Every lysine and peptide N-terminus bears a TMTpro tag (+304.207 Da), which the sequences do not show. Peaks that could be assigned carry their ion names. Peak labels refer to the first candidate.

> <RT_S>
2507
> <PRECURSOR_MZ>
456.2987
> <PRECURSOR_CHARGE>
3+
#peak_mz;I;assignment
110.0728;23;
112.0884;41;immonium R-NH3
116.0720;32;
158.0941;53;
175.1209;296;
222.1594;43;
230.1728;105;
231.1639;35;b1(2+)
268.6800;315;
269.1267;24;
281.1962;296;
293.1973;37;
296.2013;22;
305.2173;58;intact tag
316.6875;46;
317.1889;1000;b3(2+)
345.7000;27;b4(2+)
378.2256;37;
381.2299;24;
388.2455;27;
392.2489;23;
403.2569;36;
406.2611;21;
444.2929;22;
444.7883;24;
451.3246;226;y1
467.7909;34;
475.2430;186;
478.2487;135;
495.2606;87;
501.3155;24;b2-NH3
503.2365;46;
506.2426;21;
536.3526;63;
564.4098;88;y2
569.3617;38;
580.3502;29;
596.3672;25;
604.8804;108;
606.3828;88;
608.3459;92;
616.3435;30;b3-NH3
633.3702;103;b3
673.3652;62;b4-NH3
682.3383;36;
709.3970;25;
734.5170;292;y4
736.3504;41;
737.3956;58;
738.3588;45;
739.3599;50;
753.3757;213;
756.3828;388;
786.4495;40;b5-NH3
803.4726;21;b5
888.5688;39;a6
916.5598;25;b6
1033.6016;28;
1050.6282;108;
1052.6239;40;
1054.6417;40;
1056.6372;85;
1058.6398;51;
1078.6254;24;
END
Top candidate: RGN(deam)GLIK
Estimated confidence: 98%
Other candidates: n/a
Mods: deamidation on N3; Error: +11.2 ppm; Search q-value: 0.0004; From protein: Small ribosomal subunit protein uS9 (Rps16, P14131); Taxon: Mus musculus; Neutral mass: 1365.874 Da; Residues the ladder does not order: G2-N3

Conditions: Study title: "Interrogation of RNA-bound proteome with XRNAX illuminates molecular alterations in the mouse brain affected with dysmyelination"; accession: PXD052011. In terms of species, the sample is from Mus musculus. The digesting enzyme was trypsin. The measurements used Q Exactive HF-X as the mass spectrometer and HCD for fragmentation.